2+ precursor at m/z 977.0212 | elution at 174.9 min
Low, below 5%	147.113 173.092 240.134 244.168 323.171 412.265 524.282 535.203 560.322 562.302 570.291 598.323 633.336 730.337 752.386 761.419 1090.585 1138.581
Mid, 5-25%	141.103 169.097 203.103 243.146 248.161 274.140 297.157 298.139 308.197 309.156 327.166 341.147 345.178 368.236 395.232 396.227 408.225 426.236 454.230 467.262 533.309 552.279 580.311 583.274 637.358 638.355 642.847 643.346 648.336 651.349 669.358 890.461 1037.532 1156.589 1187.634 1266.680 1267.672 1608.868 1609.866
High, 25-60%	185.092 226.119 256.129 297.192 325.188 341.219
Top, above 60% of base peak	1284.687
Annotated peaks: int(AP-CO) = 141.103, y1 = 147.113, int(AP) = 169.097, int(TA) = 173.092, b2-H2O = 185.092, b2 = 203.103, int(PQ) = 226.119, int(AAP) = 240.134, y2 = 248.161, b3-H2O = 256.129, b3 = 274.140, int(APAG) = 297.157, int(PPL) = 308.197, int(PAGV) = 325.188, b4-H2O = 327.166, int(PQD) = 341.147, b4 = 345.178, y3 = 395.232, int(LPQD) = 454.230, int(PPLPQ) = 533.309, b7-H2O = 552.279, b7 = 570.291, int(PQDLE) = 583.274, y5 = 637.358, y11^2 = 642.847, y11^2 isotope = 643.346, int(PPLPQD) = 648.336, b8-H2O = 651.349, b8 = 669.358, int(PQDLEF) = 730.337, y6 = 752.386, y9 = 1090.585, y10 = 1187.634, y11-H2O = 1266.680, y11 = 1284.687, y15 = 1608.868, y15 isotope = 1609.866
Putative peptide: TTAAPAGVPPLPQDLEFTK, probability 0.99
Modifications: none
Precursor mass error: +1.2 ppm
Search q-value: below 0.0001
Protein match: Ubiquinol-cytochrome c reductase core protein 2 (UQCRC2, A0ABI7YQ76)
Measured neutral mass: 1952.028 Da

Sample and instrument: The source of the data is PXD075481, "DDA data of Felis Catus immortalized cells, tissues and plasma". The sample analysed here came from Felis catus. Tissue homogenized in 8 M urea, reduced (TCEP), alkylated (iodoacetamide), trypsin digested, C18 cleaned; nanoLC DDA on Q Exactive HF, mostly 4 h gradients, three replicate runs per tissue. Recorded for this sample: material: brain tissue; health: healthy. Digestion was done with trypsin. These are HCD spectra acquired on Q Exactive HF.